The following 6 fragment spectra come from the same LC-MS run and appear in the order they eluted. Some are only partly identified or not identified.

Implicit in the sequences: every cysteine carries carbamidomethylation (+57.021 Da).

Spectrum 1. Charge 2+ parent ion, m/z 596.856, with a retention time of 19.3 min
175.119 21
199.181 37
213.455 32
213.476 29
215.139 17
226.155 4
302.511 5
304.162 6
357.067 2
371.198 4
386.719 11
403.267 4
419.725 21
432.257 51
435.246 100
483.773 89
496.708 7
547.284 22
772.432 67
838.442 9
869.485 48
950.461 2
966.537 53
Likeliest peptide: LLPPPKN[Deamidated]ERK
Estimated probability: 99%
Peak identities: 432.257 -> y3+, 547.284 -> y4+, 772.432 -> y6+, 386.719 -> y6++, 869.485 -> y7+, 435.246 -> y7++, 966.537 -> y8+, 483.773 -> y8++, 403.267 -> b4-H2O+, 199.181 -> a2+, 226.155 -> internal PK

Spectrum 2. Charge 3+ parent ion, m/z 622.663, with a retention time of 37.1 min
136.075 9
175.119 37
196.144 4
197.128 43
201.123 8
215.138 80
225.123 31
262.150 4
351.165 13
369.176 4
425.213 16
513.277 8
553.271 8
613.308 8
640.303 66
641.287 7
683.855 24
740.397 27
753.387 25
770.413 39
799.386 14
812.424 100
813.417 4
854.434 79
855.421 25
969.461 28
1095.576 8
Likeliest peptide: Q[Deamidated]LGSLQRLN[Deamidated]TLSQYSR
Estimated probability: 90%
Competing matches: Q[Deamidated]LGSLQ[Deamidated]RLNTLSQYSR - 5%
These differ only in where the modification sits.
Peak identities for the first candidate: 175.119 -> y1+, 262.150 -> y2+, 425.213 -> y3+, 553.271 -> y4+, 640.303 -> y5+, 753.387 -> y6+, 854.434 -> y7+, 969.461 -> y8+, 683.855 -> y11++, 740.397 -> y12++, 812.424 -> y14++, 225.123 -> b2-H2O+, 369.176 -> b4-H2O+, 1095.576 -> b10-H2O+, 215.138 -> a2+, 201.123 -> internal SL, 513.277 -> internal QRLN[Deamidated], 136.075 -> Imm-Y

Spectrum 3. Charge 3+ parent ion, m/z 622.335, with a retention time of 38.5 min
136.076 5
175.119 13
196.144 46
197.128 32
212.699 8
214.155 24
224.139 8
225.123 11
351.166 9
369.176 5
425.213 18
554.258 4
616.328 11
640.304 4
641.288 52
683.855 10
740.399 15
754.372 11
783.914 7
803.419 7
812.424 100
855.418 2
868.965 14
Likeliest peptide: QLGSLQRLNTLSQ[Deamidated]YSR
Estimated probability: 98%
Peak identities: 175.119 -> y1+, 425.213 -> y3+, 554.258 -> y4+, 641.288 -> y5+, 754.372 -> y6+, 855.418 -> y7+, 683.855 -> y11++, 740.399 -> y12++, 783.914 -> y13++, 812.424 -> y14++, 868.965 -> y15++, 803.419 -> y14-H2O++, 224.139 -> b2-H2O+, 225.123 -> b2-NH3+, 369.176 -> b4-NH3+, 214.155 -> a2+, 616.328 -> p-H2O+++, 136.076 -> Imm-Y

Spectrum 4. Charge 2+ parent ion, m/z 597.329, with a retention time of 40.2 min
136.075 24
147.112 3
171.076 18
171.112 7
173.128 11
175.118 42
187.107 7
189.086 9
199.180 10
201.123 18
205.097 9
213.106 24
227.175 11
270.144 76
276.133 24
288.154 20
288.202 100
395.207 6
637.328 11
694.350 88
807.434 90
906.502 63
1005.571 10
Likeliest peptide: STVVLGAYDLR
Estimated probability: 99%
Peak identities: 175.118 -> y1+, 288.202 -> y2+, 637.328 -> y5+, 694.350 -> y6+, 807.434 -> y7+, 906.502 -> y8+, 1005.571 -> y9+, 189.086 -> b2+, 288.154 -> b3+, 171.076 -> b2-H2O+, 270.144 -> b3-H2O+, 171.112 -> internal LG, 173.128 -> internal TV-CO, 201.123 -> internal TV, 136.075 -> Imm-Y

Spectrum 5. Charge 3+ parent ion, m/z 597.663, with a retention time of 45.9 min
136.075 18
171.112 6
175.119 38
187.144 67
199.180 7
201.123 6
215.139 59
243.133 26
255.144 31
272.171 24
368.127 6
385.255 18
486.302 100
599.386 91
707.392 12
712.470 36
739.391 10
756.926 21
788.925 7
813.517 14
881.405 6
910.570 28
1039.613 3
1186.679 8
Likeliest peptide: LEM[Oxidation]SKFQ[Deamidated]PTLLTLPR
Estimated probability: 98%
Peak identities: 175.119 -> y1+, 272.171 -> y2+, 385.255 -> y3+, 486.302 -> y4+, 599.386 -> y5+, 712.470 -> y6+, 813.517 -> y7+, 910.570 -> y8+, 1039.613 -> y9+, 1186.679 -> y10+, 243.133 -> b2+, 881.405 -> b7+, 255.144 -> y2-NH3+, 215.139 -> a2+

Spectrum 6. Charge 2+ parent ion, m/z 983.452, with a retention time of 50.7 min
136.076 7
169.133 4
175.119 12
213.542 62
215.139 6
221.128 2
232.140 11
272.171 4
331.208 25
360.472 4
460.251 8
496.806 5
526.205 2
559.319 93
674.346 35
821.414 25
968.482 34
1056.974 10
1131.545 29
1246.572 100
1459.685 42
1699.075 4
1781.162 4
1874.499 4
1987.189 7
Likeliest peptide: EQTFGGVN[Deamidated]YFFDVEVGR isolated at M+1
Estimated probability: 75%
Competing matches: EQ[Deamidated]TFGGVN[Deamidated]YFFDVEVGR - 15%
Deamidation and a 13C precursor both add about 1 Da.
Peak identities for the first candidate: 175.119 -> y1+, 232.140 -> y2+, 331.208 -> y3+, 460.251 -> y4+, 559.319 -> y5+, 674.346 -> y6+, 821.414 -> y7+, 968.482 -> y8+, 1131.545 -> y9+, 1246.572 -> y10+, 1459.685 -> y13+, 136.076 -> Imm-Y

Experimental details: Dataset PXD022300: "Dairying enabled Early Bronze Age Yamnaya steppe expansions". The material is from Homo sapiens. Ancient dental calculus from individuals of the western Eurasian steppe, from the Eneolithic to the Late Bronze Age, was analysed by shotgun palaeoproteomics. The aim was to detect dietary milk proteins and their animal source, and to test whether dairying began at the start of the Early Bronze Age. Each run is one individual's calculus extract. Sample details: material: dental calculus (ancient). Proteolytic enzyme: trypsin. What were the spectra measured on? Q Exactive HF.